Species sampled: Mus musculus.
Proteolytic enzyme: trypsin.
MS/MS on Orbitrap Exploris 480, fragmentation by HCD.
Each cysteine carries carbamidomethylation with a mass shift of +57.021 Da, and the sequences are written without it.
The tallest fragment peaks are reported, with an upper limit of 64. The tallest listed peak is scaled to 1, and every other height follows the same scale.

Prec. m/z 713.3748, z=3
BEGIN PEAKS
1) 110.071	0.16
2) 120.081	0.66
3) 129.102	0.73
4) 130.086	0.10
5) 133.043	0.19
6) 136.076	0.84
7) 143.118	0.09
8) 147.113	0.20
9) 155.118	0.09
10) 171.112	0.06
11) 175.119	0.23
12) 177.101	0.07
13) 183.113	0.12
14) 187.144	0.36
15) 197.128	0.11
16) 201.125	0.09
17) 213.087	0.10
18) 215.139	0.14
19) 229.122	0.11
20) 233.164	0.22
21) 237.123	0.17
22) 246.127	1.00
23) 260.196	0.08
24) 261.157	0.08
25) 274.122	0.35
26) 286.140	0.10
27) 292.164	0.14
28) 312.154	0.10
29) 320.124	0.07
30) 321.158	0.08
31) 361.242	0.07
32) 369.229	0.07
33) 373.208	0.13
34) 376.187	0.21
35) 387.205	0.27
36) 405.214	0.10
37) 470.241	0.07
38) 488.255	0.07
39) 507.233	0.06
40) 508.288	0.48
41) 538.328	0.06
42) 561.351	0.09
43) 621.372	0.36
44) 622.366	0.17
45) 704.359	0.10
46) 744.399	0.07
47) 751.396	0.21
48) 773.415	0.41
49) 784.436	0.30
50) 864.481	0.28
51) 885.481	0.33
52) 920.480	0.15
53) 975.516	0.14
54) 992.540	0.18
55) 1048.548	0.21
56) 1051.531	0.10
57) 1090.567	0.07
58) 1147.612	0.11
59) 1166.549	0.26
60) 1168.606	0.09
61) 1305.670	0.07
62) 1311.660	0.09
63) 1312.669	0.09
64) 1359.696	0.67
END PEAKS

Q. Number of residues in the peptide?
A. Peptide length = 17 residues.

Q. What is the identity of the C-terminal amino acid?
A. That is arginine (R).

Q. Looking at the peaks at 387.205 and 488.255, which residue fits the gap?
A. gap=101.050; residue=threonine (T); residue mass=101.048

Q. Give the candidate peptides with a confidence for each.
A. CLLTYKPDVYTYLGIYR - 90%

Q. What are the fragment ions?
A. 133.043 [a1+]; 136.076 [immonium Y]; 143.118 [internal LG-CO]; 171.112 [internal LG]; 175.119 [y1+]; 187.144 [internal LT-CO]; 197.128 [internal LT-H2O]; 213.087 [internal PD]; 215.139 [internal LT]; 246.127 [a2+]; 274.122 [b2+]; 292.164 [internal YK]; 312.154 [internal PDV]; 321.158 [y2-NH3+]; 387.205 [b3+]; 470.241 [b4-H2O+]; 488.255 [b4+]; 508.288 [y4+]; 621.372 [y5+]; 744.399 [y12++]; 784.436 [y6+]; 885.481 [y7+]; 1048.548 [y8+]; 1090.567 [b9+]; 1147.612 [y9+]; 1359.696 [y11+]

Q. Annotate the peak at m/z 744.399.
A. The peak at m/z 744.399 is y12++: the last 12 residues (KPDVYTYLGIYR), charge 2+.

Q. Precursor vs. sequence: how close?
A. The calculated m/z equals 713.3712; accordingly, the error equals +5.0 ppm.